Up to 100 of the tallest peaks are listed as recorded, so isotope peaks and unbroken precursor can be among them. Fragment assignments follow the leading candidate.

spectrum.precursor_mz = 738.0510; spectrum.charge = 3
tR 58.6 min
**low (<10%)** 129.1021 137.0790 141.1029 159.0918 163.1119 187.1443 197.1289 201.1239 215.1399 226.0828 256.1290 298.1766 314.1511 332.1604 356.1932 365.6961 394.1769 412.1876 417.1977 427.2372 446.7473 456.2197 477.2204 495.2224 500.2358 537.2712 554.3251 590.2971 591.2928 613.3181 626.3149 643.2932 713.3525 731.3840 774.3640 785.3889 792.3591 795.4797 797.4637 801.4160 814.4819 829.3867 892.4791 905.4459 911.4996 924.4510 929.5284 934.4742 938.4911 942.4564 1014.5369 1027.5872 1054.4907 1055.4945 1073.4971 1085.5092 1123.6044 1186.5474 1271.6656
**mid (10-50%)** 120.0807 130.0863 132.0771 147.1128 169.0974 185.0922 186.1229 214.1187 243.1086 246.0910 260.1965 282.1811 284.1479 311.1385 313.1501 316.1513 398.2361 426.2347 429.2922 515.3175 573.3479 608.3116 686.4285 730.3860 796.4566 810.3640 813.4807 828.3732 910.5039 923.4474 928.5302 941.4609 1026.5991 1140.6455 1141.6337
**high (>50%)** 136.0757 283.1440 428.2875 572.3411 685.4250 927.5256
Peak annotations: 572.3411 y_6, 283.1440 a_2, 428.2875 y_4, 136.0757 imm Y, 927.5256 y_9, 685.4250 y_7, 120.0807 imm F, 311.1385 b_2, 928.5302 y_9 isotope, 686.4285 y_7 isotope, 573.3479 y_6 isotope, 260.1965 y_2, 147.1128 y_1, 169.0974 internal PA, 313.1501 internal GSPA, 813.4807 y_8, 316.1513 internal LSD, 246.0910 internal MN, 796.4566 y_8-NH3, 515.3175 y_5, 243.1086 internal NQ, 910.5039 y_9-NH3, 186.1229 internal NV-CO, 923.4474 b_8-H2O, 1140.6455 y_11, 828.3732 b_7, 429.2922 y_4 isotope, 282.1811 internal PAI, 214.1187 internal NV, 1026.5991 y_10, 284.1479 a_2 isotope, 130.0863 y_1-NH3, 810.3640 b_7-H2O, 398.2361 y_8-H2O++, 941.4609 b_8, 185.0922 internal SP, 608.3116 b_5-H2O, 495.2224 b_4-H2O, 129.1021 y_1-H2O, 394.1769 b_3-H2O, 924.4510 b_8-H2O isotope, 626.3149 b_5, 412.1876 b_3, 814.4819 y_8 isotope, 554.3251 y_6-H2O, 911.4996 y_9-NH3 isotope, 1054.4907 b_9-H2O, 187.1443 internal TL-CO, 797.4637 y_8-NH3 isotope, 1271.6656 y_12, 892.4791 y_17-NH3++, 201.1239 internal LS, 942.4564 b_8 isotope, 713.3525 b_6, 1186.5474 b_10, 1123.6044 y_11-NH3, 137.0790 imm Y isotope, 929.5284 y_9 2nd isotope, 141.1029 internal PA-CO, 785.3889 y_15-NH3++, 197.1289 internal TL-H2O, 1055.4945 b_9-H2O isotope, 314.1511 internal GSPA isotope, 356.1932 internal NQL, 215.1399 internal TL, 456.2197 internal NVNQ, 417.1977 internal TLSD, 795.4797 y_8-H2O, 256.1290 internal SPA
Proposed peptides: {"YFTTLSDLMNVNQLGSPAIK": 0.99}
Elemental formula: C99H158N24O31S | Calculated monoisotopic mass: 2211.1246 Da | Matched intensity: 83% | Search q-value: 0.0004 | Source protein: LysM domain-containing protein (OLEA9_A119942, A0A8S0RU17) | Position in protein: 195-214 | Neutral mass: 2211.131 Da | Order not shown by the fragments: Y1-F2, T4-L5, P17-A18

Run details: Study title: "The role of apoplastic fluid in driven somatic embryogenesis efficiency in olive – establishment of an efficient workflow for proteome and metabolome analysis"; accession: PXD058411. The sample comes from Olea europaea subsp. europaea. Proteins were cut into peptides with trypsin. The data come from Orbitrap Exploris 240.